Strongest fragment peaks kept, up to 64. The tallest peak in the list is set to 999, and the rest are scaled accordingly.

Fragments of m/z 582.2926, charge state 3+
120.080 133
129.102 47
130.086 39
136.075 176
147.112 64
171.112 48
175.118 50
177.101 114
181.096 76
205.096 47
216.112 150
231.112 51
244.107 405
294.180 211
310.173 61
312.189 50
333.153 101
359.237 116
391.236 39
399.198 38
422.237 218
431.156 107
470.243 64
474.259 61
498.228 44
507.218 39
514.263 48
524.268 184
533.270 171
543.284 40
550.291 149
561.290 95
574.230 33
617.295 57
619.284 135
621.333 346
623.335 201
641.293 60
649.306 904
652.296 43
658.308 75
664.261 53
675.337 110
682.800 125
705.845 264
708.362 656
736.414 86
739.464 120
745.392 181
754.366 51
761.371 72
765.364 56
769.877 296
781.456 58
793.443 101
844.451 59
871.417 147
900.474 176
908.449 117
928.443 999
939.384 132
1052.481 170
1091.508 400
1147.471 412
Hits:
  GWVPTLYGYSAQGAFK (secure, 99%)
Mods: none
Calculated monoisotopic mass: 1743.8621 Da
Precursor error: -3.5 ppm
Matched intensity: 44%
Cleavages seen: 10 of 15
Observed mass: 1743.856 Da
Stretches of unproven order: G1-W2, V3-L6, G13-A14
Matched peaks: 928.443 -> y9 | 708.362 -> y7 | 244.107 -> b2 | 1091.508 -> y10 | 621.333 -> y6 | 422.237 -> y4 | 294.180 -> y2 | 136.075 -> immonium Y | 533.270 -> y5-NH3 | 216.112 -> a2 | 550.291 -> y5 | 871.417 -> y8 | 120.080 -> immonium F | 147.112 -> y1 | 312.189 -> int(PTL) | 129.102 -> y1-H2O | 130.086 -> y1-NH3

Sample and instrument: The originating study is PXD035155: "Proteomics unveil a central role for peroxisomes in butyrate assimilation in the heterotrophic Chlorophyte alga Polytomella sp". Taxonomy: Polytomella sp. SAG 198.80. Recorded for this sample: strain: SAG 198.80; material: cells; medium: HAP medium with acetate (1 gC/L); time: exponential growth phase. Protein cleavage by trypsin. The mass spectrometer used for acquisition was Q Exactive HF.